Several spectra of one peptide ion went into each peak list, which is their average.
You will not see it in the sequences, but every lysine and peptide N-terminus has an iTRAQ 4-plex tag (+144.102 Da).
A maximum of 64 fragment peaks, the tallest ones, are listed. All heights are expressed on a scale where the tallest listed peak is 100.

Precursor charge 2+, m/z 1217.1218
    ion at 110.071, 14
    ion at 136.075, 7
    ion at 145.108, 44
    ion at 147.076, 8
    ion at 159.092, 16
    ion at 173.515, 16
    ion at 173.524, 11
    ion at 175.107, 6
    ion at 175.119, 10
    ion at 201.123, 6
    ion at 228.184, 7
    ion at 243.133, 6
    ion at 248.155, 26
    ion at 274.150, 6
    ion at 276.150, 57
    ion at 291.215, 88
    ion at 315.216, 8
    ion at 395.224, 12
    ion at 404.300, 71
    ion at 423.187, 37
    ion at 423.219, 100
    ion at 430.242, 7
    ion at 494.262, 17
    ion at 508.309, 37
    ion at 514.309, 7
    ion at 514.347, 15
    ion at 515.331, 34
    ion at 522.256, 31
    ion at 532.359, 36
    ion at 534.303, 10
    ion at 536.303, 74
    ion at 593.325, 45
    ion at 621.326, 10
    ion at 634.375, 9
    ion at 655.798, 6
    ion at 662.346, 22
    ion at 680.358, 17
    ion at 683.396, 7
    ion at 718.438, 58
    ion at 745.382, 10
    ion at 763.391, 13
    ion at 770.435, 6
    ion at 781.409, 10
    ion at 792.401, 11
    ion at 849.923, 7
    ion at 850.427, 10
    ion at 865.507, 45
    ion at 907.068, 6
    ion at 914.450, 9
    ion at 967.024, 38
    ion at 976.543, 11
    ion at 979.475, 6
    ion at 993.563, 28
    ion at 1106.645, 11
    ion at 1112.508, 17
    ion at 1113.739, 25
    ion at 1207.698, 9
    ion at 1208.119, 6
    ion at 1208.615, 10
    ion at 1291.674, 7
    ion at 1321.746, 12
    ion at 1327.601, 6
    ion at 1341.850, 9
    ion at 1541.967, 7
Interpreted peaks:
- intact tag, 145.11
- immonium W, 159.09
- a1, 248.16
- b1, 276.15
- y1, 291.22
- a2, 395.22
- y2, 404.30
- b2, 423.22
- a3, 508.31
- y3-18, 514.35
- y3-17, 515.33
- y3, 532.36
- b3, 536.30
- b4, 593.33
- b5-18, 662.35
- b5, 680.36
- y4, 718.44
- b6-18, 763.39
- b6, 781.41
- b7-18, 850.43
- y5, 865.51
- y6-17, 976.54
- b8-18, 979.48
- y6, 993.56
- y7, 1106.65
- b9, 1112.51
- y8, 1207.70
- parent-18^2, 1208.12
- parent-17^2, 1208.62
- y9, 1321.75
- b11, 1327.60
Possible identities:
* MFIGSTSEDNTLQFWQLK | 99%
Modified residues: only the fixed ones
Monoisotopic mass: 2432.2290 Da
Matched intensity: 71%
Stretches of unproven order: S7-D9

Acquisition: Sampled organism(s): Plasmodium falciparum. Fragmentation used: HCD.